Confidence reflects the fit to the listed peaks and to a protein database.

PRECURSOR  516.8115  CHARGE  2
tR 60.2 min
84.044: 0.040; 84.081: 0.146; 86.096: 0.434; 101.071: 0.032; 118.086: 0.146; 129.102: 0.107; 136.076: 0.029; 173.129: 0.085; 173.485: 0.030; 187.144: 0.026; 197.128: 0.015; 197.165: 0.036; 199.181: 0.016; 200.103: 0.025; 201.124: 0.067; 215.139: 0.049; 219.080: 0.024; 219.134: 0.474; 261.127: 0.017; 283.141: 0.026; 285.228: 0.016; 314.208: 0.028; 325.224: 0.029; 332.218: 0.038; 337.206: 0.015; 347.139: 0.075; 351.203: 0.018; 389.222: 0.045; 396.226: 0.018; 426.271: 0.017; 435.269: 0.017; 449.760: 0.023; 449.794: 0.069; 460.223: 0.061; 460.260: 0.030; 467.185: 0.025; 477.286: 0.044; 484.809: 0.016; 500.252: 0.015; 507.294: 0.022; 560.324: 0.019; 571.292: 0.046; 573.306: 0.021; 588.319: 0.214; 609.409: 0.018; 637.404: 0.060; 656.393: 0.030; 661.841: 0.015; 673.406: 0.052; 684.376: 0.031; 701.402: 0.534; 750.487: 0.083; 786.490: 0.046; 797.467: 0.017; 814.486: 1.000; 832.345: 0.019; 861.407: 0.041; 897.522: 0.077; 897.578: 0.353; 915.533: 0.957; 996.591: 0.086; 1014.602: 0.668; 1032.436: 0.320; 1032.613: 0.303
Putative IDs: {"KIM(ox)AQILTV": "99%"}
Modified residues: oxidation on M3 | Share of listed intensity explained: 71% | Bonds covered: 6 of 8 | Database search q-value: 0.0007 | From protein: Leucine-rich repeat serine/threonine-protein kinase 2 (LRRK2, Q5S007) | Position in protein: 1605-1613 | Order not shown by the fragments: K1-M3
Assigned peaks:
- 84.044: immonium Q-NH3
- 84.081: immonium K-NH3
- 86.096: immonium L/I
- 101.071: immonium Q
- 118.086: y1+
- 187.144: LT-CO internal
- 197.128: LT-H2O internal
- 200.103: AQ internal
- 201.124: y2-H2O+
- 215.139: LT internal
- 219.080: M(ox)A internal
- 219.134: y2+
- 261.127: IM(ox) internal
- 314.208: y3-H2O+
- 325.224: b3-CH4SO+
- 332.218: y3+
- 347.139: M(ox)AQ internal
- 351.203: b6++
- 389.222: b3+
- 426.271: AQIL internal
- 449.760: b8-NH3++
- 460.223: IM(ox)AQ internal
- 460.260: b4+
- 484.809: p-CH4SO++
- 560.324: a5+
- 571.292: b5-NH3+
- 588.319: b5+
- 637.404: b6-CH4SO+
- 673.406: a6+
- 684.376: b6-NH3+
- 701.402: b6+
- 750.487: b7-CH4SO+
- 786.490: a7+
- 797.467: b7-NH3+
- 814.486: b7+
- 897.522: b8-H2O+
- 915.533: b8+
- 1032.613: p+

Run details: Species sampled: Homo sapiens. Conditions of this sample: run type: fraction series; strain: SK-N-MC expressing HLA-A*02:01; material: cells; health: Ewing sarcoma; treatment: untreated; extract: HLA class I peptides (bb7.2 immunoprecipitation); fraction: 6. No digest: the peptides were measured without adding a protease. These spectra were measured on Orbitrap Fusion.